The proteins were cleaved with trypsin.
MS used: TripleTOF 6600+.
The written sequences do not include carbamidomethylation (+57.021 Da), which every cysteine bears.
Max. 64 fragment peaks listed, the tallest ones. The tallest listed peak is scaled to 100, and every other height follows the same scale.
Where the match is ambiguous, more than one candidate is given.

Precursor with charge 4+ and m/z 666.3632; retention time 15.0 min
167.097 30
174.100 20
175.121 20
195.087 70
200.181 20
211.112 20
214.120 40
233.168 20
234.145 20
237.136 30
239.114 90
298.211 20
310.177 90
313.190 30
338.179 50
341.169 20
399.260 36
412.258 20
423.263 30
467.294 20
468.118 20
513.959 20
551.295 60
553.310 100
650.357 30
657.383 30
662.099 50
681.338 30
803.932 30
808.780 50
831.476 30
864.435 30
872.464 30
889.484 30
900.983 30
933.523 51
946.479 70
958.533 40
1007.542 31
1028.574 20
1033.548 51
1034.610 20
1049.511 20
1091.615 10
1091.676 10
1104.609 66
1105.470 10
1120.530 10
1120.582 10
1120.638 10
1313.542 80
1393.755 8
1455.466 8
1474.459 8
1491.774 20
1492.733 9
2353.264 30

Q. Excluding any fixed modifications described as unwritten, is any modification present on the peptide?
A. No, there is none to report.

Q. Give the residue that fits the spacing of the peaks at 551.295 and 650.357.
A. The peaks are 99.062 apart, matching valine (V) with residue mass 99.068.

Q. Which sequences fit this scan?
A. THVNVVVIGHVDSGKSTTTGHLIYK
Posterior probability: 99%
Lower-ranked matches: -

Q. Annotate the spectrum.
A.
b2: 239.114
int VVV: 298.211
y2: 310.177
int VNV: 313.190
b3: 338.179
int VNVV: 412.258
y3: 423.263
b5: 551.295
b6: 650.357
parent-NH3^4: 662.099
y15^2: 803.932
y23^3: 808.780
y7: 831.476
y16^2: 872.464
y17^2: 900.983
y9: 1033.548
y10: 1120.582
b23: 2353.264

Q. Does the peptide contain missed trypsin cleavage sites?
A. Total missed: 1 (after K15).

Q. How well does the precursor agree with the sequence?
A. m/z (calc) = 666.3632; error = -0.1 ppm.

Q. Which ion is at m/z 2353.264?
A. The m/z 2353.264 peak is b23, meaning the first 23 residues (THVNVVVIGHVDSGKSTTTGHLI), charge 1+.

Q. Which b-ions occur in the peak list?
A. b2, b3, b5, b6 and b23.